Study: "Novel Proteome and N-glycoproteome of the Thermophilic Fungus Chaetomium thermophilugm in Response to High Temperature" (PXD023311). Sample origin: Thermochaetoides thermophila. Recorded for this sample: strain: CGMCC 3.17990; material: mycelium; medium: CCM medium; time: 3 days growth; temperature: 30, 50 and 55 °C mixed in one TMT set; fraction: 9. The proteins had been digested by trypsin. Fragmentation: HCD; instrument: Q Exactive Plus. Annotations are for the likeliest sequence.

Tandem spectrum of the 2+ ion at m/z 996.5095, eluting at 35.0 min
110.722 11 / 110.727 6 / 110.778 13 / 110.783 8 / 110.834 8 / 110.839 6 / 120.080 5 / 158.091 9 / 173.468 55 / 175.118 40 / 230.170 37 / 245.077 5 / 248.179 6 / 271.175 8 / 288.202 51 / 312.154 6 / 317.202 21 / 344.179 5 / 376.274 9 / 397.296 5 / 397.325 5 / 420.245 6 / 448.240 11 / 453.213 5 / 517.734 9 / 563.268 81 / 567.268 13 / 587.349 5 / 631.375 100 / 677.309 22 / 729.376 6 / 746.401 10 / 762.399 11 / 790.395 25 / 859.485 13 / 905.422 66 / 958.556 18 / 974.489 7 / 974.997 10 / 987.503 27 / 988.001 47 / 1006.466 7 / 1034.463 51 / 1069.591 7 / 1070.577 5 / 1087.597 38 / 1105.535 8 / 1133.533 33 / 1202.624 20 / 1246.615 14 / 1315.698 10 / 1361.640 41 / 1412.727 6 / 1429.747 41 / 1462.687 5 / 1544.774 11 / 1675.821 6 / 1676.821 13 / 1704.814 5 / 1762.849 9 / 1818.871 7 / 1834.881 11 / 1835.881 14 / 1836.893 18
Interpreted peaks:
175.12 → y(1)
288.20 → y(2)
631.38 → y(5)
746.40 → y(6)
859.49 → y(7)
958.56 → y(8)
1087.60 → y(9)
1202.62 → y(10)
1315.70 → y(11)
1429.75 → y(12)
1544.77 → y(13)
1675.82 → y(14)
317.20 → b(1)
448.24 → b(2)
563.27 → b(3)
677.31 → b(4)
790.40 → b(5)
905.42 → b(6)
1034.46 → b(7)
1133.53 → b(8)
1246.62 → b(9)
1361.64 → b(10)
1462.69 → b(11)
1704.81 → b(13)
158.09 → y(1)-NH3
271.18 → y(2)-NH3
729.38 → y(6)-NH3
1069.59 → y(9)-H2O
1070.58 → y(9)-NH3
1412.73 → y(12)-NH3
420.25 → a(2)
762.40 → a(5)
1006.47 → a(7)
1105.54 → a(8)
1676.82 → a(13)
987.50 → precursor-H2O++
988.00 → precursor-NH3++
245.08 → DE internal
344.18 → TLE internal
230.17 → intact tag
Assignment: (tmt)-SMDNLDEVLDTLELR, probability 99%
Modified residues: a TMT 6/10/11-plex tag on the N-terminus
Formula: C81[13C]4H143N20[15N]O31S
Monoisotopic mass: 1991.0084 Da
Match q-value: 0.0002
Measured neutral mass: 1991.004 Da
Order not shown by the fragments: L12-E13